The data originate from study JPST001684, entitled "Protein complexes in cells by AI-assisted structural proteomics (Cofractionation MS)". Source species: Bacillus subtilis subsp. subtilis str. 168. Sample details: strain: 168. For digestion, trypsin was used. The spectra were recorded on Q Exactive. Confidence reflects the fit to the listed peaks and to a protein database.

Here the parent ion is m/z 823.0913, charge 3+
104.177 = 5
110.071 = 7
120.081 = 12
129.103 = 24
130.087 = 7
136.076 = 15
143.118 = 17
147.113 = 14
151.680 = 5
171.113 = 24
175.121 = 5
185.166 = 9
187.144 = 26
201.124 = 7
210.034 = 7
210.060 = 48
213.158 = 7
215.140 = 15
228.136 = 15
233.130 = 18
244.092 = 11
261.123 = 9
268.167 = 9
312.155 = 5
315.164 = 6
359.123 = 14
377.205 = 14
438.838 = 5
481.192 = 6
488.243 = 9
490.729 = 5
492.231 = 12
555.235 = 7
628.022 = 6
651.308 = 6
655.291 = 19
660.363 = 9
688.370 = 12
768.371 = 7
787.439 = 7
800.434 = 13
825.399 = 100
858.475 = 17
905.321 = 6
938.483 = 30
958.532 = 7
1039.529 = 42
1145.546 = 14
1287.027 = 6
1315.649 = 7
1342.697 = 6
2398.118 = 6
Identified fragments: {"147.11": "y1", "377.21": "y3", "492.23": "y4", "655.29": "y5", "768.37": "y6", "825.40": "y7", "938.48": "y8", "1039.53": "y9", "171.11": "b2", "268.17": "b3", "858.48": "b8", "1315.65": "b12", "129.10": "y1-H2O", "130.09": "y1-NH3", "143.12": "a2", "185.17": "LV-CO internal", "187.14": "IT-CO internal", "201.12": "SL internal", "213.16": "LV internal", "215.14": "IT internal", "228.14": "LN internal", "233.13": "PY-CO internal", "244.09": "QD internal", "261.12": "PY internal", "315.16": "LNS internal", "359.12": "QDD internal", "688.37": "PYLNSL internal", "136.08": "Imm-Y"}
Peptide: VAPYLNSLVQDDITIGIYDTEK 0.99
Molecular formula: C111H175N25O38
Theoretical neutral mass: 2466.2530 Da
Explained intensity: 70%
Cleavages seen: 12 of 21
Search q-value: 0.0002
Protein: Putative sensory transducer protein YfmS (yfmS, O06477)
Protein's organism: Bacillus subtilis